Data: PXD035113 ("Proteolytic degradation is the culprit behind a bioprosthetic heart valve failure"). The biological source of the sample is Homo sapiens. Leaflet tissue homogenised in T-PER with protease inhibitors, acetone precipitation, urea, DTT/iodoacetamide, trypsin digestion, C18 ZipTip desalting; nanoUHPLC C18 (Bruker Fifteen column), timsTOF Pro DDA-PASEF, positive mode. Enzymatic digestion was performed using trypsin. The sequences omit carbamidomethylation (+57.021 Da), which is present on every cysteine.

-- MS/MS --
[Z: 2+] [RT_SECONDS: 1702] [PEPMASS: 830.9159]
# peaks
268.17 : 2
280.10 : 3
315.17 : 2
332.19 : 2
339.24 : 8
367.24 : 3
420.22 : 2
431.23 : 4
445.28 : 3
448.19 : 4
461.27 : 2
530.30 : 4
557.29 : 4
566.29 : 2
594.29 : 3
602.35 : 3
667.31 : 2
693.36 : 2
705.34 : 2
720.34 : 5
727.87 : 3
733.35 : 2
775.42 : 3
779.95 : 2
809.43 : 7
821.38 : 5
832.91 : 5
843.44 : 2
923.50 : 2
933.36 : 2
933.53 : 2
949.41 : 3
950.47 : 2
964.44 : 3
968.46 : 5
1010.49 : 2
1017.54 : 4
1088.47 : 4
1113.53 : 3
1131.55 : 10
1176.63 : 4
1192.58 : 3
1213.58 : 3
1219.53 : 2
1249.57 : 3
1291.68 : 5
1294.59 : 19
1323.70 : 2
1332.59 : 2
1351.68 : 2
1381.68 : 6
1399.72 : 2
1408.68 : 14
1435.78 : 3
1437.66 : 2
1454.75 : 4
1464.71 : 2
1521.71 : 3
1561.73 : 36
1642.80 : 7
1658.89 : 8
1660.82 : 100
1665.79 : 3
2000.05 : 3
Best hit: VPGLYYFTYHASSR [90%]
Calculated mass: 1659.8045 Da | Mass error: +7.6 ppm | Share of listed intensity explained: 60% | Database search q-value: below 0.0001 | Protein match: Complement C1q subcomponent subunit B (C1QB, P02746) | Protein positions: 164-177 | Observed mass: 1659.817 Da | Residues whose order the peaks leave open: G3-L4, A11-R14
Fragment ions: 420.22 -> y4, 557.29 -> y5, 720.34 -> y6, 821.38 -> y7, 968.46 -> y8, 1131.55 -> y9, 1294.59 -> y10, 1464.71 -> y12, 1561.73 -> y13, 367.24 -> b4, 530.30 -> b5, 693.36 -> b6, 950.47 -> y8-H2O, 1113.53 -> y9-H2O, 1381.68 -> b12-H2O, 339.24 -> a4, 1660.82 -> parent, 268.17 -> int(PGL), 431.23 -> int(PGLY)